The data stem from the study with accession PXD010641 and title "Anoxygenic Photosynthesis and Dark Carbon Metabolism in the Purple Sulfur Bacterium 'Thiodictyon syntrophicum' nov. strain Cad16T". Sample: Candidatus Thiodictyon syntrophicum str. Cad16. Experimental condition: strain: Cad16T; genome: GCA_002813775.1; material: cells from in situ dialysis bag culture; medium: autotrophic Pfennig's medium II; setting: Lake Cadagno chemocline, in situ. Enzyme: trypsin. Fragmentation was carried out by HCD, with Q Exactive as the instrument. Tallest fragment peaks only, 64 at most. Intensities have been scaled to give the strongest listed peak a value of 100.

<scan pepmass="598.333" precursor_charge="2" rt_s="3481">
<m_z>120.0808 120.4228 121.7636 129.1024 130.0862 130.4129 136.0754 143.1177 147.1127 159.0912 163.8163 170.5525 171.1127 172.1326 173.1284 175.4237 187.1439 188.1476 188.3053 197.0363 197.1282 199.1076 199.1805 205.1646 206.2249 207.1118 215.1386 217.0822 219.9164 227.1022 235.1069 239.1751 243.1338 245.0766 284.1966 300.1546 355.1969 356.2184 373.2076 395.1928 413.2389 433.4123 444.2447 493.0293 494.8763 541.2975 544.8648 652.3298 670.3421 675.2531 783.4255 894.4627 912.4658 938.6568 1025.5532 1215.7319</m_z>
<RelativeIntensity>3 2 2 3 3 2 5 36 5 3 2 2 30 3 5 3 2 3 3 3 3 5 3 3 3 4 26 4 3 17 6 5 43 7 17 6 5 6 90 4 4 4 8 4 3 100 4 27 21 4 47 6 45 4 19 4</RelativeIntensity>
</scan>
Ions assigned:
y1 +K	147.11
y3 +PE	373.21
y4 +A	444.24
y5 +P	541.30
y6 +E	670.34
y7 +L	783.43
y8 +E	912.47
y9 +L	1025.55
b2 +GL	171.11
b3 +L	284.20
b4 +E	413.24
y1-H2O	129.10
y1-NH3	130.09
y3-H2O	355.20
y6-H2O	652.33
y8-H2O	894.46
a2	143.12
internal EP-CO	199.11
internal LE-CO	215.14
internal EP	227.10
internal LE	243.13
internal LLE	356.22
internal EPAP	395.19
Sequences that fit:
  GLLELEPAPEK (99%)
Mods: none; Calculated mass: 1194.6496 Da; Bond coverage: 8 of 10; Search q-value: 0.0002; Source protein: DUF4351 domain-containing protein (THSYN_25030, A0A2K8UEC7); Taxon: Candidatus Thiodictyon; Neutral mass: 1194.651 Da; Residues whose order the peaks leave open: G1-L2, P9-E10